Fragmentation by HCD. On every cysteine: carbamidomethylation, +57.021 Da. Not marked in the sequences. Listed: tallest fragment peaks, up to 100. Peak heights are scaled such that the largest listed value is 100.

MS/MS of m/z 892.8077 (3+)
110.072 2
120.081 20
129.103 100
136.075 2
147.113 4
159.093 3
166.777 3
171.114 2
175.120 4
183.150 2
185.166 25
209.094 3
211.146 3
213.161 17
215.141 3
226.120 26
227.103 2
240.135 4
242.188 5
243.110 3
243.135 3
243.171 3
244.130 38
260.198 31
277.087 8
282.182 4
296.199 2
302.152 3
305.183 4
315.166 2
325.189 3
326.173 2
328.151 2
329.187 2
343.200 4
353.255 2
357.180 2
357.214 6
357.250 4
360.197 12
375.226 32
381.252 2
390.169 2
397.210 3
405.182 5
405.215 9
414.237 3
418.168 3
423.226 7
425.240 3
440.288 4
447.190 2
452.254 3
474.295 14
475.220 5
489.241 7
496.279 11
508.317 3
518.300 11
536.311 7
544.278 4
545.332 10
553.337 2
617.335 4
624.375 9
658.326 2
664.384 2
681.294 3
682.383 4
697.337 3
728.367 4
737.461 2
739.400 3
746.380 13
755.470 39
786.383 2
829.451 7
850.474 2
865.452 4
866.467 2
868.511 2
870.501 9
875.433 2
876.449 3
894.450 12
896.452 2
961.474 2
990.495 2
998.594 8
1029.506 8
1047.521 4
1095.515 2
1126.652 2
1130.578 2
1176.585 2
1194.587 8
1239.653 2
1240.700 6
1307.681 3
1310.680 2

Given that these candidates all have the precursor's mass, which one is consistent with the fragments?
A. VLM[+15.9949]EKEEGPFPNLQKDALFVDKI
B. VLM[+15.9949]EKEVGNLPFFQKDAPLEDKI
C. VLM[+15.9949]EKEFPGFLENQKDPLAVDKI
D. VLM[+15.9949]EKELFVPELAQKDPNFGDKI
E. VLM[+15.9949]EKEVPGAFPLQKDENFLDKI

Pick C, VLM[+15.9949]EKEFPGFLENQKDPLAVDKI.

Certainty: 0.99
Peak identities: imm F at 120.081, internal AV at 171.114, internal PL-CO at 183.150, a2 at 185.166, internal PL at 211.146, b2 at 213.161, internal LE-CO at 215.141, y2-H2O at 242.188, internal NQ at 243.110, internal LE at 243.135, y2-NH3 at 243.171, internal KD at 244.130, y2 at 260.198, internal M[+15.9949]E at 277.087, internal PLA at 282.182, b3-CH4SO at 296.199, internal FPG at 302.152, internal DPL at 326.173, internal VDK at 343.200, internal LEN at 357.180, y3-H2O at 357.214, b3 at 360.197, y3 at 375.226, internal PLAV at 381.252, internal LM[+15.9949]E at 390.169, internal DPLA at 397.210, internal M[+15.9949]EK at 405.182, internal KEF at 405.215, internal AVDK at 414.237, b4-CH4SO at 425.240, y4 at 474.295, b4 at 489.241, internal PLAVD at 496.279, internal PGFLE at 544.278, y5 at 545.332, b5-CH4SO at 553.337, b5 at 617.335, internal PLAVDK at 624.375, internal PGFLEN at 658.326, b6-CH4SO at 682.383, b6-H2O at 728.367, y7-H2O at 737.461, b6 at 746.380, y7 at 755.470, b7-CH4SO at 829.451, y8 at 870.501, b7-H2O at 875.433, b16++ at 961.474, b8 at 990.495, y9 at 998.594, b9-H2O at 1029.506, b9 at 1047.521, y10 at 1126.652, b10-H2O at 1176.585, b10 at 1194.587, y11 at 1240.700, b11 at 1307.681